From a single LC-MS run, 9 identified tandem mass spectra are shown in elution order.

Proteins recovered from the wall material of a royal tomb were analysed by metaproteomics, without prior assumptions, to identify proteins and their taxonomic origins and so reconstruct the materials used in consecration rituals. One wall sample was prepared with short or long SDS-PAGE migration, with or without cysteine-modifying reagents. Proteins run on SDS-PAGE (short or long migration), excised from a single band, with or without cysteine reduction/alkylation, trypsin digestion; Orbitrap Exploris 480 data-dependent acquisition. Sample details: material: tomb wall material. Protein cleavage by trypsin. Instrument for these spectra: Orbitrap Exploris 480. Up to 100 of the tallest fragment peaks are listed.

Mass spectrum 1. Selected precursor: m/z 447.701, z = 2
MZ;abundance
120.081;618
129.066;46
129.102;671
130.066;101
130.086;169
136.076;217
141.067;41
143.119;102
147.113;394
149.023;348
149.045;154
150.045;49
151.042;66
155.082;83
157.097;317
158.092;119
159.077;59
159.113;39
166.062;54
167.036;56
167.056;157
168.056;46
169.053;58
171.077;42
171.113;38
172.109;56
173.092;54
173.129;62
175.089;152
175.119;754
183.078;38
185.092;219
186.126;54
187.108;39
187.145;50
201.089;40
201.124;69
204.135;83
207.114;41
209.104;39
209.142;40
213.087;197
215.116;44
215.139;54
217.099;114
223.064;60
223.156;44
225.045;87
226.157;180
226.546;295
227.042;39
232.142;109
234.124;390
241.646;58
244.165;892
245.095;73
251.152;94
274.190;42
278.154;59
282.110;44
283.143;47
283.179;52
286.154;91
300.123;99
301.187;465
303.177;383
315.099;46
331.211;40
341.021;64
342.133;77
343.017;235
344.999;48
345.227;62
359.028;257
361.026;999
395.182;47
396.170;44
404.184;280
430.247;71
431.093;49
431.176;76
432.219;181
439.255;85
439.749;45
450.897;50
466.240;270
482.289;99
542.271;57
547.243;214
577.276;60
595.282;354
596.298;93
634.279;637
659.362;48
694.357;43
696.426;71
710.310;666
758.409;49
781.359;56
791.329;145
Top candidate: SPDEYAGR (prob. 99%)
Measured neutral mass: 893.387 Da | Stretches of unproven order: none
What each peak is:
175.119 → y1
710.310 → y6
303.177 → y3
595.282 → y5
157.097 → a2
404.184 → y7^2
466.240 → y4
185.092 → b2
136.076 → Imm-Y
158.092 → y1-17
232.142 → y2
286.154 → y3-17
577.276 → y5-18
395.182 → y7-18^2
215.116 → y2-17
282.110 → b3-18

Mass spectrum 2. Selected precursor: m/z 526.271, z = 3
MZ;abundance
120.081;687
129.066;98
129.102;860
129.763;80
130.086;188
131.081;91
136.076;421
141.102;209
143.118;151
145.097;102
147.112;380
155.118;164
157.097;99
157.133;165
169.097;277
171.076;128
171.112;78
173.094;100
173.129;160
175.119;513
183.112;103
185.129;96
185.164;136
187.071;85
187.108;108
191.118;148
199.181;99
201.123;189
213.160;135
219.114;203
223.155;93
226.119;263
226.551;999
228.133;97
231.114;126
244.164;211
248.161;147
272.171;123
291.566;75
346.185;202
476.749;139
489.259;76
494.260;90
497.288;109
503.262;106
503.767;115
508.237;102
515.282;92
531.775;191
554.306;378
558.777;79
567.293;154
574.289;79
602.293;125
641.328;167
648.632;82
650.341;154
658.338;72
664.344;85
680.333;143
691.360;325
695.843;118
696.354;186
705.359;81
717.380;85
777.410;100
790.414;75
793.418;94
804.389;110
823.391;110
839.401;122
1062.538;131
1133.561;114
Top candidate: APQFAGGGTVHGPQPR (prob. 99%)
Measured neutral mass: 1575.791 Da | Stretches of unproven order: A1-P2, Q3-F4, G7-V10, P13-Q14
What each peak is:
120.081 → Imm-F
175.119 → y1
554.306 → y5
691.360 → y6
169.097 → b2
141.102 → a2
346.185 → y6^2
531.775 → y11^2
696.354 → y14-17^2
567.293 → y12^2
1062.538 → y11
272.171 → y2
695.843 → y14-18^2
503.767 → y10^2 iso1
1133.561 → y12
497.288 → y4
503.262 → y10^2
494.260 → y10-18^2
558.777 → y12-17^2

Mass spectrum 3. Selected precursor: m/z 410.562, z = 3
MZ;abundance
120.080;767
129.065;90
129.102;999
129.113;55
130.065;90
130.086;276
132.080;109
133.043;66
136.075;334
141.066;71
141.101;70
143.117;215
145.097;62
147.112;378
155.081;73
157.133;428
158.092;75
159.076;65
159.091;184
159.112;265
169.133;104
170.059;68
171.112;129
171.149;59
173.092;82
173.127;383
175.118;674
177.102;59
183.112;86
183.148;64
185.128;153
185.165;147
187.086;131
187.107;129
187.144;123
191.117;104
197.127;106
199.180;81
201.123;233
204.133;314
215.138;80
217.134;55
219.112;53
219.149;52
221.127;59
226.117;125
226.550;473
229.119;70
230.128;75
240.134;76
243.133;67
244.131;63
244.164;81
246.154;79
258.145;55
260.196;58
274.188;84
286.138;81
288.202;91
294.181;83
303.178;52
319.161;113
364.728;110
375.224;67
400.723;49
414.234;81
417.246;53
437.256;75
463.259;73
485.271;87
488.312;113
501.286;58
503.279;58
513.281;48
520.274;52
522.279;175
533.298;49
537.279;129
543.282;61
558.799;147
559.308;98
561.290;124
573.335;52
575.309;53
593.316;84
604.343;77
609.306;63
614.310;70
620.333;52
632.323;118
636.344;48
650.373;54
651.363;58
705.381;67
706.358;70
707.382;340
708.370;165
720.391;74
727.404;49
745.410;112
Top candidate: LAGDKLEALDGK (prob. 99%)
Measured neutral mass: 1228.664 Da | Stretches of unproven order: G3-D4, A8-L9
What each peak is:
129.102 → y1-18
157.133 → a2
147.112 → y1
204.133 → y2
130.086 → y1-17
185.128 → b2
558.799 → y11^2
187.107 → y2-17
632.323 → y6
319.161 → y3
745.410 → y7
485.271 → b5
414.234 → y4-18
437.256 → y8^2
614.310 → y6-18
503.279 → y5
727.404 → b7

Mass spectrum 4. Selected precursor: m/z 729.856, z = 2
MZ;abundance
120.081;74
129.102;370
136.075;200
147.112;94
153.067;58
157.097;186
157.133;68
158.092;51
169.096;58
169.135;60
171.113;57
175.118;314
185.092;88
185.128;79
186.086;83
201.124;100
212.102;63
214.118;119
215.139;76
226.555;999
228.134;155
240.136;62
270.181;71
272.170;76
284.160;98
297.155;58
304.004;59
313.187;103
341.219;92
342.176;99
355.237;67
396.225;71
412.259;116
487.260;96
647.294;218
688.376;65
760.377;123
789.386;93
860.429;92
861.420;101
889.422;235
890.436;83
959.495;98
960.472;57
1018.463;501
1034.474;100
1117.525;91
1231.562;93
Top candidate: GVANVEEIC(cam)GASPR (prob. 99%)
Measured neutral mass: 1457.697 Da | Stretches of unproven order: G1-V2, G10-S12
What each peak is:
1018.463 → y9
129.102 → a2
175.118 → y1
889.422 → y8
647.294 → y6
157.097 → b2
228.134 → b3
760.377 → y7
214.118 → int(NV)
342.176 → b4
487.260 → y5
1231.562 → y11
1117.525 → y10
185.092 → int(SP)
186.086 → int(AN)
272.170 → y2
171.113 → int(VA)
158.092 → y1-17

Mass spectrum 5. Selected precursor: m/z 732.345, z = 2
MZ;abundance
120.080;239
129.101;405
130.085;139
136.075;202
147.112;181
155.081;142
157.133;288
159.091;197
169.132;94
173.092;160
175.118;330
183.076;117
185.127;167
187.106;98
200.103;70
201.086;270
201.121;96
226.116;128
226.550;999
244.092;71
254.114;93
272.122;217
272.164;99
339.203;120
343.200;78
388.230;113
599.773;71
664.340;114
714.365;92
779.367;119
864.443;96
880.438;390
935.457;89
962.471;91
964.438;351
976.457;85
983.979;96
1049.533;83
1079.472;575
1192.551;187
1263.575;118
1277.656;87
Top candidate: EAAIDGQDFEAAAR (prob. 99%)
Measured neutral mass: 1462.675 Da | Stretches of unproven order: E1-A2, G6-Q7, F9-E10
What each peak is:
1079.472 → y10
964.438 → y9
175.118 → y1
201.086 → b2
120.080 → Imm-F
272.122 → b3
1192.551 → y11
173.092 → a2
779.367 → y7
1263.575 → y12
183.076 → b2-18
664.340 → y6
388.230 → y4
254.114 → b3-18

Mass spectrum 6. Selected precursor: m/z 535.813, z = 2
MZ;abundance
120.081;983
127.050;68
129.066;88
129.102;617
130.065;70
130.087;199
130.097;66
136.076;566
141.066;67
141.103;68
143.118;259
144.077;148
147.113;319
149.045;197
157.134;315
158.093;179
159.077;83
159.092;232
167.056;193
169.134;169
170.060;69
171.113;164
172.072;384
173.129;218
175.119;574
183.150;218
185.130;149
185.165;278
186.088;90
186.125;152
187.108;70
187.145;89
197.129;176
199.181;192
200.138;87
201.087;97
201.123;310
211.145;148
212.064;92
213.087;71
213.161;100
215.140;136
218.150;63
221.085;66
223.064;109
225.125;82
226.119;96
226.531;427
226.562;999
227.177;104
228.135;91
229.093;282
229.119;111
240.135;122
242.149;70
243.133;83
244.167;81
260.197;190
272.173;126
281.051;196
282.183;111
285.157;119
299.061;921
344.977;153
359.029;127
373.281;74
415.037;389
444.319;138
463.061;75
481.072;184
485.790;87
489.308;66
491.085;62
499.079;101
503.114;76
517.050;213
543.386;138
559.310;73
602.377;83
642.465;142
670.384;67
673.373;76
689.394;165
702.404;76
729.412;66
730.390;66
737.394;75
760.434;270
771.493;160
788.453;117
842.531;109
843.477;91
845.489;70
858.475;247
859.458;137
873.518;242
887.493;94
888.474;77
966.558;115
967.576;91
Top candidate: NGGAEVVALLK (prob. 90%)
Measured neutral mass: 1069.611 Da | Stretches of unproven order: N1-G2, E5-V6
What each peak is:
129.102 → y1-18
172.072 → b2
147.113 → y1
229.093 → b3
130.087 → y1-17
260.197 → y2
771.493 → y7
144.077 → a2
444.319 → y4
543.386 → y5
842.531 → y8
212.064 → b3-17
373.281 → y3

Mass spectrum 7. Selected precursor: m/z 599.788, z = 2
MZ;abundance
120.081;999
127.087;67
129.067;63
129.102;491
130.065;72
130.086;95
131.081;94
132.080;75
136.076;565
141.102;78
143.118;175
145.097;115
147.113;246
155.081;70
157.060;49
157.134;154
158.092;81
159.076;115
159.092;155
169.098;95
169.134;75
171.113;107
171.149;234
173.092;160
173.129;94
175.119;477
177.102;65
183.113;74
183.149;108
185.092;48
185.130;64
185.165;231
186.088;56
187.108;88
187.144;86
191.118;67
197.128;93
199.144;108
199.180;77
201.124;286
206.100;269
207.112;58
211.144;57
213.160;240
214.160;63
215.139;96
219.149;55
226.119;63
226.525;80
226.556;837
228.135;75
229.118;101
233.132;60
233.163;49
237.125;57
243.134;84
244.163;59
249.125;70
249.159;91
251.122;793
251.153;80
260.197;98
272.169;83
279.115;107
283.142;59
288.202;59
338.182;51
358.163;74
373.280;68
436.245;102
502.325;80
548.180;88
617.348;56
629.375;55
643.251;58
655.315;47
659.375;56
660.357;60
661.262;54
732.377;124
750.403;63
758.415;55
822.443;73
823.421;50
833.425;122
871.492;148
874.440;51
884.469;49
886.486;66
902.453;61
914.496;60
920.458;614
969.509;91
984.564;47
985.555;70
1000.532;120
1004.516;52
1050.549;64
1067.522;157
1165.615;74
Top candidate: MFSTDDELLK (prob. 99%)
Measured neutral mass: 1197.561 Da | Stretches of unproven order: none
What each peak is:
120.081 → Imm-F
251.122 → a2
920.458 → y8
129.102 → y1-18
147.113 → y1
1067.522 → y9
732.377 → y6
833.425 → y7
279.115 → b2
260.197 → y2
130.086 → y1-17
502.325 → y4
358.163 → int(DEL)
373.280 → y3
902.453 → y8-18
617.348 → y5

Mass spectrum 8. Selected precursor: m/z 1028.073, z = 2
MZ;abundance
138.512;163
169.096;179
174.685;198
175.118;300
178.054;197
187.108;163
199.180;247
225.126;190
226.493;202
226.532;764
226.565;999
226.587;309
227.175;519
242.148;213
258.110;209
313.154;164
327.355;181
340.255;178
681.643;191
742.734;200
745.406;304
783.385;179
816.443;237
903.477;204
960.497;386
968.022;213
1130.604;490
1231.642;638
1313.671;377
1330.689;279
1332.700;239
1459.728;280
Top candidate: IILQQEVTGLGSAGDVVEVK (prob. 90%)
Measured neutral mass: 2054.131 Da | Stretches of unproven order: Q4-V7, G9-L10, G14-K20
What each peak is:
1231.642 → y13
227.175 → b2
1130.604 → y12
960.497 → y10
745.406 → y7
199.180 → a2
816.443 → y8
903.477 → y9
340.255 → b3

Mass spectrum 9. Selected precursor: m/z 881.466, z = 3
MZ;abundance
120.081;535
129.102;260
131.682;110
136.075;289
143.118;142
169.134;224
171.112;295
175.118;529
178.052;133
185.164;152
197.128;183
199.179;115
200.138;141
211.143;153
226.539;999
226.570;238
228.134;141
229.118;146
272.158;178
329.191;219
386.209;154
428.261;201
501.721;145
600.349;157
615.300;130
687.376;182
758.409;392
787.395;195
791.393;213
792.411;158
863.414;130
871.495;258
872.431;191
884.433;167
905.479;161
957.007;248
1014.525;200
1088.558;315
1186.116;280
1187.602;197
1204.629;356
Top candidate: VATPVFDGAREDEITGLLASTLPNR (prob. 90%)
Measured neutral mass: 2641.376 Da | Stretches of unproven order: V1-A2, P4-D7, A9-R10, E11-L17, T21-L22, P23-N24
What each peak is:
120.081 → Imm-F
175.118 → y1
758.409 → y7
171.112 → b2
1186.116 → y22^2
871.495 → y8
957.007 → y18^2
1014.525 → b10
787.395 → b8
687.376 → y6
272.158 → b3
600.349 → y5
386.209 → y3
143.118 → a2